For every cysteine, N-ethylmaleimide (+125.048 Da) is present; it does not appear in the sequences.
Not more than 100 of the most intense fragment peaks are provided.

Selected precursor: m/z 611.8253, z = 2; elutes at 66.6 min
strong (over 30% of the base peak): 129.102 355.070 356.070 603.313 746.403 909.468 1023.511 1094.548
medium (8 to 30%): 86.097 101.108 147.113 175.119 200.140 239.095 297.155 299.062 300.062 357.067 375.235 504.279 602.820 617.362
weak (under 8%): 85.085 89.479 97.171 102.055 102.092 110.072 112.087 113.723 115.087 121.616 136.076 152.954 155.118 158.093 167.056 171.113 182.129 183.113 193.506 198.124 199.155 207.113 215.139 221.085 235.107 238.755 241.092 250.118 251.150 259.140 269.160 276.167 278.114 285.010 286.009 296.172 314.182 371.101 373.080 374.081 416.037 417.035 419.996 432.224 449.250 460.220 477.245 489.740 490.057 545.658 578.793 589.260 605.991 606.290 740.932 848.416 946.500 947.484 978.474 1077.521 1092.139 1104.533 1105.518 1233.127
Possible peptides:
* KANYEIEVTR: 0.99
PTMs: none | Formula: C53H87N15O18 | Intensity explained: 50% | Precursor neutral mass: 1221.636 Da
Explained peaks:
- 86.10: L/I immonium
- 101.11: a1
- 102.06: E immonium
- 112.09: R-NH3 immonium
- 136.08: Y immonium
- 158.09: y1-NH3
- 175.12: y1
- 182.13: b2-H2O
- 183.11: b2-NH3
- 200.14: b2
- 250.12: internal NY-CO
- 259.14: y2-NH3
- 276.17: y2
- 278.11: internal NY
- 296.17: b3-H2O
- 297.16: b3-NH3
- 314.18: b3
- 375.24: y3
- 449.25: a4
- 460.22: b4-NH3
- 477.25: b4
- 504.28: y4
- 589.26: b5-NH3
- 602.82: precursor-H2O(2+)
- 603.31: precursor-NH3(2+)
- 606.29: b5
- 617.36: y5
- 746.40: y6
- 848.42: b7
- 909.47: y7
- 947.48: b8
- 1023.51: y8
- 1077.52: y9-NH3
- 1094.55: y9

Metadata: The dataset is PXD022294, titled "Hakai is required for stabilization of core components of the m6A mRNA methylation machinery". Derived from Drosophila melanogaster. Sample details: strain: S2R+; material: cells; genotype: control knockdown (lacZ dsRNA). The peptides come from proteins digested with trypsin. Instrument: Q Exactive Plus; fragmentation: HCD.